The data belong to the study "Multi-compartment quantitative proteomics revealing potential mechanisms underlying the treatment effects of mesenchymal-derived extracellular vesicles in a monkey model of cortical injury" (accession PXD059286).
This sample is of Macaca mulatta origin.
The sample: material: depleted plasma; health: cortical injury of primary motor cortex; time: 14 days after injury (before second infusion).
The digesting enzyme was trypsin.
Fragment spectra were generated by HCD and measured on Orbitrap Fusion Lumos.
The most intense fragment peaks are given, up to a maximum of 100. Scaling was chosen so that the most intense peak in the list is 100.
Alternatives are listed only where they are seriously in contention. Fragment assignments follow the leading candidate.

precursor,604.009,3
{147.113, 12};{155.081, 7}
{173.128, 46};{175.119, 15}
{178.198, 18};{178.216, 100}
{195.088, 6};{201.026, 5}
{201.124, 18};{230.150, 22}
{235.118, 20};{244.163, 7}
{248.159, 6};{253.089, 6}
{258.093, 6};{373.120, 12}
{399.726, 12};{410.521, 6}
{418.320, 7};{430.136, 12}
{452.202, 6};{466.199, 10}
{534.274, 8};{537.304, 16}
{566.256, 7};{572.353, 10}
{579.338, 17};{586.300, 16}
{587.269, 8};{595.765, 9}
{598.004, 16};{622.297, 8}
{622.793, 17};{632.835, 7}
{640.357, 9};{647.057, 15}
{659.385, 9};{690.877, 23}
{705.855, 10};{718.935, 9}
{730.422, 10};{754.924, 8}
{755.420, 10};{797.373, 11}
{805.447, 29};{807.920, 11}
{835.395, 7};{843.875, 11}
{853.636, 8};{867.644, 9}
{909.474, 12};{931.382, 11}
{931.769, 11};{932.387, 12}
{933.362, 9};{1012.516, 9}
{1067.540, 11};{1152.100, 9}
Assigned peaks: 147.113 [y(1)] | 248.159 [y(2)] | 399.726 [y(7)^2] | 1067.540 [y(10)] | 534.274 [y(10)^2] | 640.357 [y(12)^2] | 690.877 [y(13)^2] | 754.924 [y(14)^2] | 805.447 [y(15)^2] | 537.304 [y(15)^3] | 201.124 [b(2)] | 230.150 [y(2)-H2O] | 173.128 [a(2)] | 598.004 [prec-H2O^3] | 755.420 [y(14)^2+i]
Candidates, best first:
1) TVTKTVIGPDGHKEVTK, secure
Share of listed intensity explained: 32%
Bonds covered: 8 of 16
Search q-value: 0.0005
Order not shown by the fragments: T1-V2, V6-I7, G8-D10, G11-V15